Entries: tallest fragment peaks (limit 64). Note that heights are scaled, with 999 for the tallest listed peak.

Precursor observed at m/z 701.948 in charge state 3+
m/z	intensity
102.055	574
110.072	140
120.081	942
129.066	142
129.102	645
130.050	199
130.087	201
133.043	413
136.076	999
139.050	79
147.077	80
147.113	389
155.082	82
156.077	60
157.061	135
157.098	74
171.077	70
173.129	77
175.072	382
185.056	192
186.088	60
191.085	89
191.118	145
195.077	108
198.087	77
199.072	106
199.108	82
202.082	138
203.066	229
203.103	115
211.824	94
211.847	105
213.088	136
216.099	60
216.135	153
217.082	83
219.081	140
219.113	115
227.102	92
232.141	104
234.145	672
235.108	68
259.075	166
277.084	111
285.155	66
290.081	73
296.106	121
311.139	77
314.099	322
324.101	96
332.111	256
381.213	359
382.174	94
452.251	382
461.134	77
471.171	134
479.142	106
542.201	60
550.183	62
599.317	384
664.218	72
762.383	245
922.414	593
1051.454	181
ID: DSEM(+15.99)ANSSNTEC(+57.02)YFAFSK
Match probability: 0.99
Not ruled out: none
Formula: C87H126N22O35S2 | Theoretical neutral mass: 2102.8197 Da | Share of listed intensity explained: 84% | Bonds covered: 13 of 17 | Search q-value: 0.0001 | Protein's organism: Cupriavidus necator | Observed mass: 2102.822 Da | Residues whose order the peaks leave open: D1-S2, S7-T10
Marked peaks:
- immonium E, 102.055
- immonium F, 120.081
- y_1-H2O, 129.102
- y_1-NH3, 130.087
- immonium C(cam), 133.043
- immonium Y, 136.076
- y_1, 147.113
- a_2, 175.072
- b_2-H2O, 185.056
- internal AN, 186.088
- internal M(+15.99)A-CO, 191.085
- internal FA-CO, 191.118
- internal NT-H2O, 198.087
- internal SE-H2O, 199.072
- internal NS, 202.082
- b_2, 203.066
- internal NT, 216.099
- y_2-H2O, 216.135
- internal SE, 217.082
- internal M(+15.99)A, 219.081
- internal FA, 219.113
- y_2, 234.145
- internal FS, 235.108
- internal EM(+15.99)-H2O, 259.075
- internal EM(+15.99), 277.084
- internal EC(+57.02), 290.081
- internal C(+57.02)Y-CO, 296.106
- internal YF, 311.139
- b_3-H2O, 314.099
- internal C(+57.02)Y, 324.101
- b_3, 332.111
- y_3, 381.213
- internal YFA, 382.174
- y_4, 452.251
- b_4-H2O, 461.134
- internal C(+57.02)YF, 471.171
- b_4, 479.142
- b_5, 550.183
- y_5, 599.317
- b_6, 664.218
- y_6, 762.383
- y_7, 922.414
- y_8, 1051.454

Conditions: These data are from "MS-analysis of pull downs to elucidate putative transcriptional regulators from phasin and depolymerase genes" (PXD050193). organism=Cupriavidus necator H16. Digest: trypsin. MS used: Q Exactive HF. Charge deconvolution was applied to those fragments whose charge was readable.